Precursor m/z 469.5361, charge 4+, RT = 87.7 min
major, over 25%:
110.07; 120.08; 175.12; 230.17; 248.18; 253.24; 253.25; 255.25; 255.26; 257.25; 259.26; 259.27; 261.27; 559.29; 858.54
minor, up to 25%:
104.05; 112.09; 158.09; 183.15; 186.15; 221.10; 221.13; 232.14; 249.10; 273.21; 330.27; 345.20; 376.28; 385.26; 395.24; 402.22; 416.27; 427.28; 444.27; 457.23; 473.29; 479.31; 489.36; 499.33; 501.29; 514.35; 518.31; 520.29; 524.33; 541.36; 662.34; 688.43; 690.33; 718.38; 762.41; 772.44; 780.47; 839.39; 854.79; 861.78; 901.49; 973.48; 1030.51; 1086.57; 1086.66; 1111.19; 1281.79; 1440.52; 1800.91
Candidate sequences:
1. (+229.16)-DGVK(+229.16)VETFPLRR (very high)
Modifications: a TMT 6/10/11-plex tag on the N-terminus and a TMT 6/10/11-plex tag on K4 | Formula: C79[13C]8H145N21[15N]2O22 | Intensity explained: 26% | Bonds covered: 9 of 11 | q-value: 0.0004 | Source protein: Proteasome subunit beta (MGAL_10B001090, A0A8B6C1U6) | Location: 221-232 | Protein's organism: Mytilus galloprovincialis
Fragment annotation: y1 +R (175.12) | y4 +PLR (541.36) | y5 +F (688.43) | y6(2+) +T (395.24) | b1 +(+229.16)-D (345.20) | b2 +G (402.22) | b3 +V (501.29) | b4 +K(+229.16) (858.54) | b5(2+) +V (479.31) | b6 +E (1086.66) | y1-NH3 (158.09) | y3-NH3 (427.28) | y4-NH3 (524.33) | y6-NH3 (772.44) | y7-NH3 (901.49) | a3 (473.29) | int GVK(+229.16) (514.35) | imm R-NH3 (112.09) | imm F (120.08) | intact tag (230.17)

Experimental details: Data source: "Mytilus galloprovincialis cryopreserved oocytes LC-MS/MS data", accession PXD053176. The origin of the sample is Mytilus galloprovincialis. Recorded for this sample: material: oocytes; multiplexed conditions: seawater control, DMSO 1.5 M, ethylene glycol 1.5 M, each cryoprotectant with flash freezing or monitored slow freezing; fraction: 6. Proteolysis was carried out with trypsin. For these measurements the instrument was LTQ Orbitrap Elite.